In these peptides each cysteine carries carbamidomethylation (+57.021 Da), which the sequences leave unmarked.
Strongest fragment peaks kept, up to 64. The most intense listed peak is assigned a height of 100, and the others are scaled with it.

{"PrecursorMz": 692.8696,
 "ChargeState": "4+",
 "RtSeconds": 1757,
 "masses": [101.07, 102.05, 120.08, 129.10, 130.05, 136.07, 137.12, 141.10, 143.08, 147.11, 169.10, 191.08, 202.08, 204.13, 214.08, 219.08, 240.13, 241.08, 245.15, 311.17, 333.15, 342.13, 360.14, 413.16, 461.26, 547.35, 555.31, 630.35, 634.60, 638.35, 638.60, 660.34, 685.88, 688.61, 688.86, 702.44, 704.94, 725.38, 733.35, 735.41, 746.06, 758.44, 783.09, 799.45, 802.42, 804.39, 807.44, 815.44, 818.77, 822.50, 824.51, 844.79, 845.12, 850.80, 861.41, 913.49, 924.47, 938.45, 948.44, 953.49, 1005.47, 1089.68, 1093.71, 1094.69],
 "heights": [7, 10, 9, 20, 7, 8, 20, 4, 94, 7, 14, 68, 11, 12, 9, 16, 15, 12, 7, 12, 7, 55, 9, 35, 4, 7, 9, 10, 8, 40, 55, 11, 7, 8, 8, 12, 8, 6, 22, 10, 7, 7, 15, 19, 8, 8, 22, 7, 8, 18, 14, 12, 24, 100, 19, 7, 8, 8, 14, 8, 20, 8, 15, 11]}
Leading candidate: SMPIRKDDEVQVVRGHYKGQQIGK
Match confidence: good, 90%
Also possible: -
Elemental formula: C119H198N38O36S; Bonds covered: 10 of 23; Neutral mass: 2767.449 Da
Labelled peaks: y1 at 147.11, y2 at 204.13, y6 at 630.35, y7 at 758.44, y8++ at 461.26, y12++ at 685.88, y13++ at 735.41, y14++ at 799.45, y16++ at 913.49, y22+++ at 850.80, y22++++ at 638.35, b2 at 219.08, b16++ at 924.47, y1-H2O at 129.10, a2 at 191.08, parent-NH3++++ at 688.61, imm(Q) at 101.07, imm(E) at 102.05, imm(Y) at 136.07, y22++++ iso1 at 638.60, parent-NH3++++ iso1 at 688.86

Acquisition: Derived from Homo sapiens. Recorded for this sample: material: cell lysate; method: SILAC, Q Exactive; silac pair: MCF-10A vs MCF-7. Cleavage enzyme: trypsin. Tandem mass spectra were obtained by HCD.